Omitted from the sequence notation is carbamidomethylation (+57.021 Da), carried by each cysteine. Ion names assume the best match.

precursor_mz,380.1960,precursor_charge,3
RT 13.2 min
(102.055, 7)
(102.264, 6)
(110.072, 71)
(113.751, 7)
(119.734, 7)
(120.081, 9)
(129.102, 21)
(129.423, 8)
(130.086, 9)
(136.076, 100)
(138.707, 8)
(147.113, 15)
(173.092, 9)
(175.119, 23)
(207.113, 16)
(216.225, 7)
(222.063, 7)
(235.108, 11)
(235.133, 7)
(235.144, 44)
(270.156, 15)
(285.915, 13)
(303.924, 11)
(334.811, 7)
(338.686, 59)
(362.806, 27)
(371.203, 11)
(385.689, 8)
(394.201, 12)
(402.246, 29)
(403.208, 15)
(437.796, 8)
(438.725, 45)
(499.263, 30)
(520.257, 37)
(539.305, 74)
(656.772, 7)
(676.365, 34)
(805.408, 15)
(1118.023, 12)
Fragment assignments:
- y1+ +R, 175.119
- y3+ +NI, 402.246
- y4+ +H, 539.305
- y4++, 270.156
- y5+ +H, 676.365
- y5++, 338.686
- y6+ +E, 805.408
- y6++, 403.208
- y7++ +A, 438.725
- y8++ +Y, 520.257
- y6-H2O++, 394.201
- a2+, 235.144
- internal YA-CO, 207.113
- internal YA, 235.108
- E immonium, 102.055
- H immonium, 110.072
- Y immonium, 136.076
Putative IDs:
- VYAEHHNIR, almost certain, 99%
PTMs: none
Calculated mass: 1137.5679 Da
Mass error: -1.6 ppm
Explained intensity: 71%
Source protein: Conserved protein (Rv1191, O05293)
Residues: 54-62
Protein's organism: Mycobacterium tuberculosis
Order not shown by the fragments: N7-I8

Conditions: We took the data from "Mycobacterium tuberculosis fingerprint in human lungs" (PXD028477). Species in the dataset: Homo sapiens and Mycobacterium tuberculosis H37Rv. Sample details: material: exhaled breath condensate; extract: total protein, trypsin digest. Digest: trypsin. The measurements were made on Q Exactive HF-X.